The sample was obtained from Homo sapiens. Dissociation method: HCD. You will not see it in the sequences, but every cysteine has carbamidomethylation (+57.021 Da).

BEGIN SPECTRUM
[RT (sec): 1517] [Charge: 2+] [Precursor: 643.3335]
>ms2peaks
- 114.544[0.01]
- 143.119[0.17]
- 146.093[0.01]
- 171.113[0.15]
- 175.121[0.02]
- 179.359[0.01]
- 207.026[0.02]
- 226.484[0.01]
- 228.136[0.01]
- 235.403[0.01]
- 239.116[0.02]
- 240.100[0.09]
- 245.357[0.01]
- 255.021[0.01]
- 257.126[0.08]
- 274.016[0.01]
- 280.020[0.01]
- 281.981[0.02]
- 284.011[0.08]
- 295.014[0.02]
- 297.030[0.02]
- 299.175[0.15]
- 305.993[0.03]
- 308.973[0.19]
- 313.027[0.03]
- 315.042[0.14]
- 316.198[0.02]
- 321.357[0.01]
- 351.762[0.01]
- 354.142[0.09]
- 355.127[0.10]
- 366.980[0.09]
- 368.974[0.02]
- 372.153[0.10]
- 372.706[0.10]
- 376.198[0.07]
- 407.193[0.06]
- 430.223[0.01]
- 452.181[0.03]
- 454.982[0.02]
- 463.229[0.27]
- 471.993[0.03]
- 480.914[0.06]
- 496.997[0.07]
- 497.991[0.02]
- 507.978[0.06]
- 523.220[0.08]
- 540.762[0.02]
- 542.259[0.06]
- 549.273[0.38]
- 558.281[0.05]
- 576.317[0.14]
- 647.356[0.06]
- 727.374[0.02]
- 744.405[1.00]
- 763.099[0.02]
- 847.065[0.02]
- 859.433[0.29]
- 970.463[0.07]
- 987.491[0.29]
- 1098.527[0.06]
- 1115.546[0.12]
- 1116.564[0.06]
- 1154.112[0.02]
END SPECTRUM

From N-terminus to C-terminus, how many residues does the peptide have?
12 residues in total.

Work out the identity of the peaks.
- 143.119: a2
- 171.113: b2
- 175.121: y1
- 228.136: int. VQ
- 257.126: int. QQ
- 299.175: b3
- 372.153: int. QQD
- 372.706: y7++
- 376.198: y3
- 430.223: y8++
- 463.229: y4
- 542.259: b5
- 549.273: y10-H2O++
- 558.281: y10++
- 576.317: y5
- 647.356: y6
- 727.374: y7-NH3
- 744.405: y7
- 859.433: y8
- 970.463: y9-NH3
- 987.491: y9
- 1098.527: y10-NH3
- 1115.546: y10

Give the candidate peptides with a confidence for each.
AVQQDPALSSNR (prob. 99%)